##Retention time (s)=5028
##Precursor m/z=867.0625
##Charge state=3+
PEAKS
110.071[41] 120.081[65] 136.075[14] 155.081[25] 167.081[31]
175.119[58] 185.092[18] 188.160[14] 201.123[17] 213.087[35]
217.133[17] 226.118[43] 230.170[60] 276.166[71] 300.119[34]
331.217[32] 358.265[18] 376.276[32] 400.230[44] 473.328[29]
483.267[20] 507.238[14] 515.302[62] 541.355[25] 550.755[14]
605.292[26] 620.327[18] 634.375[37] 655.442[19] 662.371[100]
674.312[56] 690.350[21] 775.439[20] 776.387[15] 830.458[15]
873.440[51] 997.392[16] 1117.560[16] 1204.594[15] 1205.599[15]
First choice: [TMT6plex]-GVEFPM[Oxidation]ADLDALS[Phospho]PIHT[Phospho]PQR
P(correct): 90%
Alternatives: -
Modified residues: a TMT 6/10/11-plex tag on the N-terminus, oxidation on M6, phosphorylation on S13 and phosphorylation on T17 | Formula: C105[13C]4H174N27[15N]O39P2S | Precursor error: -5.3 ppm | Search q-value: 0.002 | Source protein: TOM1-like protein 2 (TOM1L2, Q6ZVM7) | Species: Homo sapiens | Observed mass: 2598.166 Da | Stretches of unproven order: G1-E3, P5-L9, D10-T17, P18-Q19
Ions assigned: 175.119 y1 +R; 400.230 y3 +PQ; 515.302 b3 +[TMT6plex]-GVE; 662.371 b4 +F; 1205.599 b9; 483.267 y4-H3PO4; 620.327 y5-H3PO4; 830.458 y7-H3PO4; 358.265 a2; 634.375 a4; 110.071 imm H; 120.081 imm F; 230.170 tag ion

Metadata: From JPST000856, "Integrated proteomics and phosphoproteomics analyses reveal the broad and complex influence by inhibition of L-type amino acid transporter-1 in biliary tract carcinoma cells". Organism(s): Homo sapiens. Sample details: strain: KKU-100; material: biliary tract cancer cells; extract: IMAC phosphopeptide enrichment. The proteins underwent trypsin digestion. The mass spectrometer was Q Exactive.